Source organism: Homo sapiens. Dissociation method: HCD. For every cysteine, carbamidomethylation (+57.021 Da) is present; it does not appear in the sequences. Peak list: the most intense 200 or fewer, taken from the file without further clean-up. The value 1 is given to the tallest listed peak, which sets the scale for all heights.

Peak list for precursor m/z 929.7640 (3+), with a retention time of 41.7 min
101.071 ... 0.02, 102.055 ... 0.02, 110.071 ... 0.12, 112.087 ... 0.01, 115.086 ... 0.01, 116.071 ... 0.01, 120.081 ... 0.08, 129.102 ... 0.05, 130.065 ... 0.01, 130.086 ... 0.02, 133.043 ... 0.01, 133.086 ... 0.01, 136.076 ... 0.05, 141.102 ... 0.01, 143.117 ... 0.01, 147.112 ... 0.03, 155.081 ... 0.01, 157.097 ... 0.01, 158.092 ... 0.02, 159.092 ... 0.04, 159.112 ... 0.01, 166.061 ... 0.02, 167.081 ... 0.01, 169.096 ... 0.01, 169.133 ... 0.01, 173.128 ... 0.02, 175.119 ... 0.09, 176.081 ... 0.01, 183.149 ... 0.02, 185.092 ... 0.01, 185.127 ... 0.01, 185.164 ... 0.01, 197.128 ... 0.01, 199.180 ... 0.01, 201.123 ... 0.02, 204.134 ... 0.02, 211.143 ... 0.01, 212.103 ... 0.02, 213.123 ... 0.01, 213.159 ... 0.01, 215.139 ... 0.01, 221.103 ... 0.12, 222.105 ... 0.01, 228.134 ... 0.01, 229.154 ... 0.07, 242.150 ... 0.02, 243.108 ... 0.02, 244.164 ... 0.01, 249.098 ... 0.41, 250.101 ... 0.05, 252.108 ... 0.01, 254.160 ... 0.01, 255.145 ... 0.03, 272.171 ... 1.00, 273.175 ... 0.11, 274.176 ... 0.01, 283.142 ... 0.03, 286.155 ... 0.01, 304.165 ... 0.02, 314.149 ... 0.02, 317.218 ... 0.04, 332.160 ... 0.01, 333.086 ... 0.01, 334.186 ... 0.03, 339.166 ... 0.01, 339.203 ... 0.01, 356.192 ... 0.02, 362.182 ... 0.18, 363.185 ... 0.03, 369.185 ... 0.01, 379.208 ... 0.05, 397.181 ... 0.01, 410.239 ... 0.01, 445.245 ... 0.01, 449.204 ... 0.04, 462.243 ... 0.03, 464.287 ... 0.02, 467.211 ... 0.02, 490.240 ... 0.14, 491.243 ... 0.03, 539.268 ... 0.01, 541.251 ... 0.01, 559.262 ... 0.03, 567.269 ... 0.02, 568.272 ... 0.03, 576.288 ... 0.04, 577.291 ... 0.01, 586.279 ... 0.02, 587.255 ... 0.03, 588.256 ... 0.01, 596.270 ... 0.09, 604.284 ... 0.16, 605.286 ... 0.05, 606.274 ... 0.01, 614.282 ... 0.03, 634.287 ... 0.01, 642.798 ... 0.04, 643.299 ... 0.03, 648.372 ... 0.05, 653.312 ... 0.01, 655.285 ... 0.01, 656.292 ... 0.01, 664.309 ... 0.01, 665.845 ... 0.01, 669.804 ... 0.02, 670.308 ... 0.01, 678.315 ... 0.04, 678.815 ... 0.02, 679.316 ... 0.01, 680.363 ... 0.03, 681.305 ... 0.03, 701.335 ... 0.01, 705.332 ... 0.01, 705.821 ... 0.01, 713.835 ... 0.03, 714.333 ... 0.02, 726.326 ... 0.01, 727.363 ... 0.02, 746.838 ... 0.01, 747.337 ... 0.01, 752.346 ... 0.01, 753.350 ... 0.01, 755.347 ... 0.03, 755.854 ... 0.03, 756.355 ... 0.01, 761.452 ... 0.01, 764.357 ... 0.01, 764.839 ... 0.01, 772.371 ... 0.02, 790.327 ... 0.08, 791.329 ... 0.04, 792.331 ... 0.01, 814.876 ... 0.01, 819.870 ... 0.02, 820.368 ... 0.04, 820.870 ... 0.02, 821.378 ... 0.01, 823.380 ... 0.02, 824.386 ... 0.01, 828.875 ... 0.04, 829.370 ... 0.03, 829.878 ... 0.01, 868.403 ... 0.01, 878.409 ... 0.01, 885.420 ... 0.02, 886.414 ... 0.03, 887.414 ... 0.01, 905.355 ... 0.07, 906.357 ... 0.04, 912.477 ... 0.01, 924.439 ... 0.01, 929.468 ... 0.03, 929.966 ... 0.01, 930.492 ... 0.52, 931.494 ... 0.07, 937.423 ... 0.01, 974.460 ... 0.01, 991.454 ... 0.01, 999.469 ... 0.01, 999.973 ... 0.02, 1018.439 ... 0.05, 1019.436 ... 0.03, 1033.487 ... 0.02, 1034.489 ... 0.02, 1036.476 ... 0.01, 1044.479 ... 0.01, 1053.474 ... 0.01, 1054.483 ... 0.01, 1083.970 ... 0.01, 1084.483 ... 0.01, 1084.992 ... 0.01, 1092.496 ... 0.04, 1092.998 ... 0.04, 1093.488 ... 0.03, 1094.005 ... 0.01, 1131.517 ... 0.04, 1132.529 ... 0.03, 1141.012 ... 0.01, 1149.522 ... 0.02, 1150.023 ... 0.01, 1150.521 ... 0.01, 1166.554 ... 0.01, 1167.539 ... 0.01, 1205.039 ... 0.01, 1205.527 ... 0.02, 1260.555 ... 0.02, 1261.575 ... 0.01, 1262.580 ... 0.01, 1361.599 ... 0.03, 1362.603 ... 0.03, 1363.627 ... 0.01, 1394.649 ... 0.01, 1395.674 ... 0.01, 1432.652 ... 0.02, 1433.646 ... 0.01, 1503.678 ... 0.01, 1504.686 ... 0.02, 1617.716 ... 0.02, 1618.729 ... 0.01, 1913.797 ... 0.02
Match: [-17.0265]-QHLQNPANFHNAATELLDWCGDPR (very strong)
Elemental formula: C121H175N37O38S
Precursor mass error: +2.9 ppm
Protein: Zinc finger MIZ domain-containing protein 1 (ZMIZ1, Q9ULJ6)
Species: Homo sapiens
Observed mass: 2786.270 Da
Order not shown by the fragments: Q1-H2, W19-D22
Fragment ions:
Imm-Q 101.071
Imm-E 102.055
Imm-H 110.071
Imm-R-NH3 112.087
Imm-F 120.081
Imm-C(cam) 133.043
internal PA-CO 141.102
y1-NH3 158.092
Imm-W 159.092
internal PA 169.096
y1 175.119
internal NP 212.103
a2 221.103
a2 iso1 222.105
internal LQ 242.150
internal QN 243.108
b2 249.098
b2 iso1 250.101
internal HN 252.108
y2-H2O 254.160
y2-NH3 255.145
y2 272.171
y2 iso1 273.175
y2 iso2 274.176
internal NPA 283.142
internal CGD 333.086
a3 334.186
internal LQN 356.192
b3 362.182
b3 iso1 363.185
y3-H2O 369.185
internal HLQ 379.208
internal NPAN 397.181
a4 462.243
b4 490.240
b4 iso1 491.243
internal PANFH 567.269
a5 576.288
a5 iso1 577.291
b5-NH3 587.255
b5-NH3 iso1 588.256
b5 604.284
b5 iso1 605.286
b11-NH3++ 634.287
b11++ 642.798
b11++ iso1 643.299
b12-NH3++ 669.804
b12-NH3++ iso1 670.308
b12++ 678.315
b12++ iso1 678.815
b12++ iso2 679.316
y11++ 681.305
b6 701.335
b13++ 713.835
b13++ iso1 714.333
y13++ 752.346
b7-NH3 755.347
b7-NH3 iso1 756.355
b14++ 764.357
b7 772.371
y6 790.327
y6 iso1 791.329
y6 iso2 792.331
b15-H2O++ 819.870
b15-NH3++ 820.368
b15-NH3++ iso1 820.870
b15-NH3++ iso2 821.378
b15++ 828.875
b15++ iso1 829.370
b15++ iso2 829.878
b8-H2O 868.403
b16++ 885.420
b8 886.414
b8 iso1 887.414
y7 905.355
y7 iso1 906.357
b18++ 999.469
b18++ iso1 999.973
y8 1018.439
y8 iso1 1019.436
b9 1033.487
b9 iso1 1034.489
y9 1131.517
y9 iso1 1132.529
y20-NH3++ 1141.012
y20++ 1149.522
y20++ iso1 1150.023
y20++ iso2 1150.521
y21-NH3++ 1205.039
y10 1260.555
y22-NH3++ 1261.575
y11 1361.599
y11 iso1 1362.603
y12 1432.652
y12 iso1 1433.646
y13 1503.678
y13 iso1 1504.686
y14 1617.716
y14 iso1 1618.729